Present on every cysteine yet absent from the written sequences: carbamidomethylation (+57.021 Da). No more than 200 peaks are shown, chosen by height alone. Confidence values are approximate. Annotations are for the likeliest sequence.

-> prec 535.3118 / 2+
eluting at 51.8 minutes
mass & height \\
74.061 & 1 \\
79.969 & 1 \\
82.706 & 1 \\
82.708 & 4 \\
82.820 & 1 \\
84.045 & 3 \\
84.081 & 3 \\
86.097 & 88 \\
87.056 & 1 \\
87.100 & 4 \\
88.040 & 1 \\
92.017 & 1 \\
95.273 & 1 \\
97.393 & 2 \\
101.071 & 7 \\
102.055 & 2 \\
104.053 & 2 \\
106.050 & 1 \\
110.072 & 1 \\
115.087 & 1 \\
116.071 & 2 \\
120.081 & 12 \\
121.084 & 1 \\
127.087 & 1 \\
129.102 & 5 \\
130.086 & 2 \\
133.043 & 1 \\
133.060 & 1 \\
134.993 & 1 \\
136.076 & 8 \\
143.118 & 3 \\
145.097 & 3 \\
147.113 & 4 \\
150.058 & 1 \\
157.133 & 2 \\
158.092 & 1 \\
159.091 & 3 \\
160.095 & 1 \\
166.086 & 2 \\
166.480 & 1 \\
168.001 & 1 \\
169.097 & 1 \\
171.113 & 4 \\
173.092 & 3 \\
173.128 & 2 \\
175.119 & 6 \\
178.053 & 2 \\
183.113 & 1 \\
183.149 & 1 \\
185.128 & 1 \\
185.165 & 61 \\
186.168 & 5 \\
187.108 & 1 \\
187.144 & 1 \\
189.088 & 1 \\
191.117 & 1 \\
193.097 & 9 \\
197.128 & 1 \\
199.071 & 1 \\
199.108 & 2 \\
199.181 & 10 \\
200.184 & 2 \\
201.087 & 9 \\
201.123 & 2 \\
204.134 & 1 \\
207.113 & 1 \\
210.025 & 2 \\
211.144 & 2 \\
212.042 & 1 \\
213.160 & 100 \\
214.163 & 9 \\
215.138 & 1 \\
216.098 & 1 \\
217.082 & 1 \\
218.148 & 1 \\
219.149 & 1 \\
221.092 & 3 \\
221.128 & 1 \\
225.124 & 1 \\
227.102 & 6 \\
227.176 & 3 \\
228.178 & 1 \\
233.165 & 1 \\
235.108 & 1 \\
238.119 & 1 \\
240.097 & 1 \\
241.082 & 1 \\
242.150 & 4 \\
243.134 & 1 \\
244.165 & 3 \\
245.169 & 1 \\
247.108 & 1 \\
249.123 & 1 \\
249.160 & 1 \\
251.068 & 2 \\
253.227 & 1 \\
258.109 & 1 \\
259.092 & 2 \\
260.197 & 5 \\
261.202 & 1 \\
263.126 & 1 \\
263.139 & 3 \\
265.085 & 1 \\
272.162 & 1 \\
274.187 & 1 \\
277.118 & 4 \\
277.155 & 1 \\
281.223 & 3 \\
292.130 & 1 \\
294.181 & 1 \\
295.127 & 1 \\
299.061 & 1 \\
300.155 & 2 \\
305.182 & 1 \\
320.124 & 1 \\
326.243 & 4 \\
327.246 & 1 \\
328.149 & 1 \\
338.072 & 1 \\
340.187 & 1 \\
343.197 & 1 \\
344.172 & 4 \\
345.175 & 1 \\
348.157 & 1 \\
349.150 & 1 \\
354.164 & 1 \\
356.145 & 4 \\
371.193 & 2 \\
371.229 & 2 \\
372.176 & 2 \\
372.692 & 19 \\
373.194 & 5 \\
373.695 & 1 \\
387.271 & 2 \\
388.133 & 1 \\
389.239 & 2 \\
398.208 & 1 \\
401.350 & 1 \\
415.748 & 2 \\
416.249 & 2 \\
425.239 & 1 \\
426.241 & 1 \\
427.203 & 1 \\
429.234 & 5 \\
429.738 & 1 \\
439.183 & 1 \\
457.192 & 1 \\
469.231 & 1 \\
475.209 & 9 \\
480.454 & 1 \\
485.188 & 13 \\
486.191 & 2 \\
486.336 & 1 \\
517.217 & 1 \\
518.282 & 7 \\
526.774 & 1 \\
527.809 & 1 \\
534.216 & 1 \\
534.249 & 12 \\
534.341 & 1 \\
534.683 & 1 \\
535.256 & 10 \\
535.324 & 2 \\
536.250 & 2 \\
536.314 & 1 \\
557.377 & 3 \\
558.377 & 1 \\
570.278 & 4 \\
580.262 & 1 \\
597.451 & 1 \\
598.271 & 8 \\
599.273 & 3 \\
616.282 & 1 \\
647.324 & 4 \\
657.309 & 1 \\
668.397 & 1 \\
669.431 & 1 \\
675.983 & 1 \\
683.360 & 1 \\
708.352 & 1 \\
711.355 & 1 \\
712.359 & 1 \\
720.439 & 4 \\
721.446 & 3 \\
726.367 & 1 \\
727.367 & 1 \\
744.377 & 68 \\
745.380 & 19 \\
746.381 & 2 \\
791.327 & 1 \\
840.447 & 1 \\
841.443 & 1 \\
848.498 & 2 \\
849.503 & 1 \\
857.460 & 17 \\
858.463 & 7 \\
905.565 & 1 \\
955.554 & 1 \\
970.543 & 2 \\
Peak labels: y(1) +K 147.113 | y(2) +L 260.197 | y(3) +E 389.239 | y(4) +E 518.282 | y(5) +E 647.324 | y(6) +P 744.377 | y(6)++ 372.692 | y(7) +I 857.460 | y(7)++ 429.234 | y(8) +L 970.543 | b(2) +VL 213.160 | b(3) +I 326.243 | y(1)-H2O 129.102 | y(1)-NH3 130.086 | y(3)-H2O 371.229 | y(6)-H2O 726.367 | a(2) 185.165 | int IP-CO 183.149 | int PE-CO 199.108 | int LI-CO 199.181 | int IP 211.144 | int EL-CO 215.138 | int EL-H2O 225.124 | int PE 227.102 | int LI 227.176 | int EE-H2O 241.082 | int EL 243.134 | int EE 259.092 | int IPE 340.187 | int EEL-H2O 354.164 | int PEE 356.145 | int EEL 372.176 | int EEE 388.133 | int IPEE 469.231 | int PEEE 485.188 | int PEEEL 598.271 | imm. E-H2O 84.045 | imm. K-NH3 84.081 | imm. L/I 86.097 | imm. E 102.055 | imm. L/I isotope 87.100 | a(2) isotope 186.168 | int LI-CO isotope 200.184 | b(2) isotope 214.163 | int LI isotope 228.178 | y(2) isotope 261.202 | b(3) isotope 327.246 | y(6)++ isotope 373.194 | y(6)++ 2nd isotope 373.695 | y(7)++ isotope 429.738 | int PEEE isotope 486.191 | int PEEEL isotope 599.273 | y(6)-H2O isotope 727.367 | y(6) isotope 745.380 | y(6) 2nd isotope 746.381 | y(7) isotope 858.463
Ranking:
1. VLIPEEELK	almost certain, 98%
Chemical formula: C49H84N10O16 | Precursor error: +2.2 ppm | Bond coverage: 8 of 8 | Stretches of unproven order: none

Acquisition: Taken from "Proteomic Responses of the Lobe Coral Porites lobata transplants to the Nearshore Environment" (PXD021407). The sample is from Porites lobata. The protease used was trypsin. MS/MS on Q Exactive, fragmentation by HCD.